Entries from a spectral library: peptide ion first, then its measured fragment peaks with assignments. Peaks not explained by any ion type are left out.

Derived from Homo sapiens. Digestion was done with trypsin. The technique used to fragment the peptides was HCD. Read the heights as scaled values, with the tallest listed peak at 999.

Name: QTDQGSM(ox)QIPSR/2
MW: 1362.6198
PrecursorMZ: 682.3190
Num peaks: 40
175.1194 105 y1
185.0926 74 internal PS
202.1190 39 a2
212.1036 46 b2-H2O
213.0872 28 b2-NH3
216.0983 23 internal DQ-CO
230.1141 48 b2
244.0934 47 internal DQ
262.1517 34 y2
276.1030 26 internal M(ox)Q
327.1306 78 b3-H2O
328.1151 32 b3-NH3
341.1943 41 y3-H2O
342.1775 61 y3-NH3
345.1415 62 b3
359.2045 999 y3
363.1345 11 internal SM(ox)Q
420.1536 30 internal QGSM(ox)
455.1891 37 b4-H2O
456.1761 31 b4-NH3
472.2897 115 y4
513.1915 57 b5-NH3
600.2292 28 b6-NH3
600.3486 93 y5
673.3137 381 precursor-H2O 2+
747.2670 16 b7-NH3
747.3838 56 y6
764.2913 24 b7
770.4162 38 y7-CH4SO
827.4384 166 y8-CH4SO
834.4183 58 y7
891.4368 197 y8
955.4979 55 y9-CH4SO
988.4126 27 b9-NH3
1002.4673 24 y9-NH3
1005.4363 28 b9
1019.5023 45 y9
1070.5244 98 y10-CH4SO
1134.5289 119 y10
1235.5780 23 y11
Posterior probability: 0.99

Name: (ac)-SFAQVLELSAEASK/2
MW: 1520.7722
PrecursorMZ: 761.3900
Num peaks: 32
120.0809 154 imm F
129.1027 43 y1-H2O
130.0859 41 y1-NH3
147.1126 57 y1
200.1034 79 internal AQ
200.1397 54 internal QV-CO
201.1233 184 internal LS
228.1347 41 internal QV
234.1440 52 y2
243.1337 35 internal LE
249.1232 182 a2
259.1077 769 b2-H2O
277.1171 54 b2
299.1711 46 internal AQV
305.1804 76 y3
330.1440 320 b3-H2O
347.1700 158 internal FAQ
434.2272 41 y4
458.2058 309 b4-H2O
476.2151 67 b4
505.2619 176 y5
557.2725 256 b5-H2O
575.2801 169 b5
578.8123 52 y11-H2O 2+
592.2950 218 y6
670.3557 68 b6-H2O
705.3732 351 y7
834.4150 448 y8
947.5054 999 y9
1046.5763 402 y10
1157.6078 61 y11-NH3
1245.6674 183 y12
Posterior probability: 0.99

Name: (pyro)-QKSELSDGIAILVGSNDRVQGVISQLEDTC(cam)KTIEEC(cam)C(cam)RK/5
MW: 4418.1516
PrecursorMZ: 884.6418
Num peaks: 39
129.1018 143 y1-H2O
199.1799 58 internal IL-CO
227.1746 62 internal IL
240.1335 50 b2
506.7492 189 b10 2+
563.2966 65 b11 2+
569.2907 109 b5
612.2986 49 y9 2+
623.2744 55 y4
742.8329 133 y11 2+
752.3184 71 y5
771.3553 56 b7
800.3441 114 y12 2+
810.3625 50 b8-H2O
828.3692 141 b8
864.8686 178 y13 2+
881.3539 86 y6
903.7784 63 y22 3+
921.4069 192 y14 2+
923.4508 77 b9-H2O
941.4549 257 b9
980.1296 49 y24 3+
985.4437 100 y15 2+
994.4855 121 b10-H2O
1009.1425 218 y25 3+
1012.4919 637 b10
1028.1467 999 y26 3+
1028.9515 208 y16 2+
1061.1691 705 y27 3+
1085.4948 83 y17 2+
1095.4882 141 y8
1098.8647 388 y28 3+
1107.5634 73 b11-H2O
1125.5773 442 b11
1136.5613 115 y29 3+
1160.2374 81 y30 3+
1163.5566 61 y19 2+
1227.5724 51 y20 2+
1238.6575 178 b12
Posterior probability: 0.99